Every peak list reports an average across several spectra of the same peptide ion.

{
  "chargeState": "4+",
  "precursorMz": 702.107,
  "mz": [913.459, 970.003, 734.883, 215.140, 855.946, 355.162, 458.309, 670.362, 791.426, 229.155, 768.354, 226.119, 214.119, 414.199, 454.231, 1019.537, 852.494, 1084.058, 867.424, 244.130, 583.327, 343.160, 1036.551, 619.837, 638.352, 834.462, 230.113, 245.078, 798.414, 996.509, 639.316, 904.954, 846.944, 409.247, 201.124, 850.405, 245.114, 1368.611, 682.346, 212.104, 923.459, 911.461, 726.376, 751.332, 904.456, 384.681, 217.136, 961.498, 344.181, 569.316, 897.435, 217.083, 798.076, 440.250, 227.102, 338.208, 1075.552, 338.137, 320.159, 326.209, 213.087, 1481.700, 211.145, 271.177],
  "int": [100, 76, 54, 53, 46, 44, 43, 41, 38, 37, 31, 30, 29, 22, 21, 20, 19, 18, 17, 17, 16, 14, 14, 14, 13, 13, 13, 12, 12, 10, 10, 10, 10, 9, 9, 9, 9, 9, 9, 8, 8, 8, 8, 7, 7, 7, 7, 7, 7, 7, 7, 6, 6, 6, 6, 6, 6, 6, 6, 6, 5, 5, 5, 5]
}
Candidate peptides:
#1 NVEAPQEVIDELETTFRFNDAVIR 99%
Mods: none; Chemical formula: C123H193N33O42; Calculated mass: 2804.3981 Da; Backbone bonds with an ion: 14 of 23; Protein match: Small ribosomal subunit protein bS6 (rpsF, P02358); Protein positions: 63-86; Organism: Escherichia coli
Fragment assignments: {"214.12": "b2", "217.08": "int(DE-28)", "226.12": "int(PQ)", "245.08": "int(DE)", "271.18": "y2-17", "343.16": "b3", "344.18": "int(LET)", "355.16": "int(PQE)", "414.20": "b4", "454.23": "int(PQEV)", "458.31": "y4", "569.32": "y9^2+", "619.84": "y10^2+", "639.32": "b6", "670.36": "y11^2+", "682.35": "int(PQEVID)", "726.38": "y12-17^2+", "734.88": "y12^2+", "751.33": "b7-17", "768.35": "b7", "791.43": "y13^2+", "798.08": "y20^3+", "798.41": "y20^3+ 13C", "846.94": "y14-18^2+", "855.95": "y14^2+", "867.42": "b8", "904.46": "y15-18^2+", "904.95": "y15-17^2+", "913.46": "y15^2+", "961.50": "y16-17^2+", "970.00": "y16^2+", "1019.54": "y17^2+", "1075.55": "y18-17^2+", "1084.06": "y18^2+"}

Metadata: Sample organism: Escherichia coli. These are HCD spectra.